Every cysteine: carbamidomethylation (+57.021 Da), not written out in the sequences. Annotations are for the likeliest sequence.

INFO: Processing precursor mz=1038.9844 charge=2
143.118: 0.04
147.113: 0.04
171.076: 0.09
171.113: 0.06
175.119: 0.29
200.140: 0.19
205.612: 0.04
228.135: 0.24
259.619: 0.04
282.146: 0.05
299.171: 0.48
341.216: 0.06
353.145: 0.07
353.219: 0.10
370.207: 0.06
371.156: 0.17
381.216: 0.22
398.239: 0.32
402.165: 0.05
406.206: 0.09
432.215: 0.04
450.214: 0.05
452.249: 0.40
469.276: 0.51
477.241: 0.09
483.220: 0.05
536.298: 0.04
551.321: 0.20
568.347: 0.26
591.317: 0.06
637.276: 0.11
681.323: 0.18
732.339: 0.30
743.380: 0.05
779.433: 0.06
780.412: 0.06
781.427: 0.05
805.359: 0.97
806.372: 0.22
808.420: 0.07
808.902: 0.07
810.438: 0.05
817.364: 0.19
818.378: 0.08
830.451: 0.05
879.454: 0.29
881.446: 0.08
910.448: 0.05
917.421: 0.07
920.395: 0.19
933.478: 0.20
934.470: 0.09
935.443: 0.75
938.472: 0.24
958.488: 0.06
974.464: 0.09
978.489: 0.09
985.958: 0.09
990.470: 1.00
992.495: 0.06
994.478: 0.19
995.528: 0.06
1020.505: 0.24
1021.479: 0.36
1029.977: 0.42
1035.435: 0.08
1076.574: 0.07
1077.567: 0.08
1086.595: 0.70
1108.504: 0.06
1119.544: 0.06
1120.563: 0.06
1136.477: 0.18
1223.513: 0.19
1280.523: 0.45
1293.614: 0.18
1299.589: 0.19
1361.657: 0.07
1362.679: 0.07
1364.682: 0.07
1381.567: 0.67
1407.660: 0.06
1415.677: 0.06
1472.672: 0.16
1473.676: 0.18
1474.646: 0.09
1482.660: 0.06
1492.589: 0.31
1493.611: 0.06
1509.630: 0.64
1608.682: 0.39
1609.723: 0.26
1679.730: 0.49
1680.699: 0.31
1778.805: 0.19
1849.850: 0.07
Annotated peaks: y1 +R at 175.119; y4 +GSS at 406.206; y5 +A at 477.241; y6 +C at 637.276; y8 +PA at 805.359; y9 +D at 920.395; y10 +D at 1035.435; y11 +T at 1136.477; y12 +S at 1223.513; y13 +G at 1280.523; y14 +T at 1381.567; y15 +Q at 1509.630; y16 +V at 1608.682; y17 +A at 1679.730; y18 +V at 1778.805; y19 +A at 1849.850; b2 +QV at 228.135; b3 +A at 299.171; b4 +V at 398.239; b5 +A at 469.276; b6 +V at 568.347; y15-NH3 at 1492.589; b3-NH3 at 282.146; b4-NH3 at 381.216; b5-NH3 at 452.249; b6-NH3 at 551.321; b8-H2O at 779.433; b8-NH3 at 780.412; a2 at 200.140; parent-H2O++ at 1029.977; internal-VA-CO at 143.118; internal-VA at 171.113; internal-VAVA at 341.216
Sequences that fit: {"QVAVAVQTGSTDDPACAGSSR": "99%"}
Chemical formula: C82H137N27O34S
Theoretical neutral mass: 2075.9542 Da
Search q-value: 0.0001
Precursor neutral mass: 2075.954 Da

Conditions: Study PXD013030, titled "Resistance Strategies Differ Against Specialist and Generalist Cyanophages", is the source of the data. Recorded for this sample: organism: Synechococcus; treatment: cyanophage infection. The proteins had been digested by trypsin. Spectra were acquired by HCD fragmentation; the instrument was Q Exactive.